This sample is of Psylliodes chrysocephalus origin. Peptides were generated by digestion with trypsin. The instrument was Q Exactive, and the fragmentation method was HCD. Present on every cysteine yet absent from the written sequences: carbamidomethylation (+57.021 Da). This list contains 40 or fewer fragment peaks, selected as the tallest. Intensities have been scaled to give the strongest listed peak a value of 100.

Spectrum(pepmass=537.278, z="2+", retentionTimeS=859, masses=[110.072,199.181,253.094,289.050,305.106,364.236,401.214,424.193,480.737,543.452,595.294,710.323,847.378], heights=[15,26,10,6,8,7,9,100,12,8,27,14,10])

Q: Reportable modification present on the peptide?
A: Modifications to report: none.

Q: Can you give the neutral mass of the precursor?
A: Evaluating 2 × (m/z − 1.00728) gives 1072.541 Da.

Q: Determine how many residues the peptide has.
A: It contains 9 residues.

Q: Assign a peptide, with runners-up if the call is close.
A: LLHDGHPER
Conf.: 0.99

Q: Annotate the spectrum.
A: 401.21 -> y3, 595.29 -> y5, 710.32 -> y6, 847.38 -> y7, 424.19 -> y7²⁺, 480.74 -> y8²⁺, 364.24 -> b3, 199.18 -> a2, 253.09 -> internal HD, 110.07 -> imm. H

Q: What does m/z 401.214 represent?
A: m/z 401.214, ion y3, the last 3 residues (PER), charge 1+.

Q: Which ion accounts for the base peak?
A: The signal at m/z 424.193 corresponds to y7²⁺, namely the last 7 residues (HDGHPER), charge 2+.